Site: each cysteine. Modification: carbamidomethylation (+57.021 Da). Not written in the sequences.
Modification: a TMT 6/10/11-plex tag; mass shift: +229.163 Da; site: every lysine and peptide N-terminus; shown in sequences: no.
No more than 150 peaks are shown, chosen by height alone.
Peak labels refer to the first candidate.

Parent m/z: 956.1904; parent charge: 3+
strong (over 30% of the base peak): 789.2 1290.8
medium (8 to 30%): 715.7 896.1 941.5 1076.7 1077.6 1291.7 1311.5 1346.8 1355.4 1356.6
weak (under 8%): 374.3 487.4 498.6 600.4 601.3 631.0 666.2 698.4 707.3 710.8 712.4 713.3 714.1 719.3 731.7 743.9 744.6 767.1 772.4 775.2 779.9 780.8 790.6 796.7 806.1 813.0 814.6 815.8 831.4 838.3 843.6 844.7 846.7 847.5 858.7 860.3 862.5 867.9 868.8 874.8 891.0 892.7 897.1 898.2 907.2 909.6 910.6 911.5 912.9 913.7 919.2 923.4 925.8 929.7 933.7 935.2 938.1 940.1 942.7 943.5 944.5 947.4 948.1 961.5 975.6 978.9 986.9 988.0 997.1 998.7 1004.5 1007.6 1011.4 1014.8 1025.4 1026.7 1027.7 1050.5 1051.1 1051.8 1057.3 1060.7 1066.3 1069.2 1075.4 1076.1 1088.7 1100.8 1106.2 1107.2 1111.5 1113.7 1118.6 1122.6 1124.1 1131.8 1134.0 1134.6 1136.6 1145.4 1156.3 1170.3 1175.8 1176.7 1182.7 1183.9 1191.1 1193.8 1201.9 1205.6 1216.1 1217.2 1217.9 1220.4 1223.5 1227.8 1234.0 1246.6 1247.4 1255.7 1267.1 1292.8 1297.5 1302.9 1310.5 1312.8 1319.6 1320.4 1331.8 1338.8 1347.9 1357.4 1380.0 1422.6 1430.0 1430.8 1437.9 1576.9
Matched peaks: y_11^2 at 789.2, b_10 or y_20^2 at 1290.8, y_13^2 at 896.1, b_8 at 1076.7, y_10^2 at 715.7, b_19^2 at 1311.5, b_20^2 at 1346.8, b_4 at 600.4, b_6 at 814.6, b_11 at 1437.9, b_2 at 374.3, b_6 iso1 at 815.8, b_3 at 487.4
Plausible peptides:
1) GSLIITFDVDFPKEQLTEEAR (confident)
Chemical formula: C124[13C]8H210N28[15N]2O40
Monoisotopic mass: 2865.5530 Da
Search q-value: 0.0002
Organism: Homo sapiens
Measured neutral mass: 2865.549 Da
Order not shown by the fragments: G1-S2, I5-T6, F7-D8, V9-D10, P12-E19

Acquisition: Organism of origin: Homo sapiens. Digest: trypsin. Spectra were recorded on Orbitrap Fusion Lumos using CID fragmentation. The fragment scans are low resolution (about ±0.5 m/z).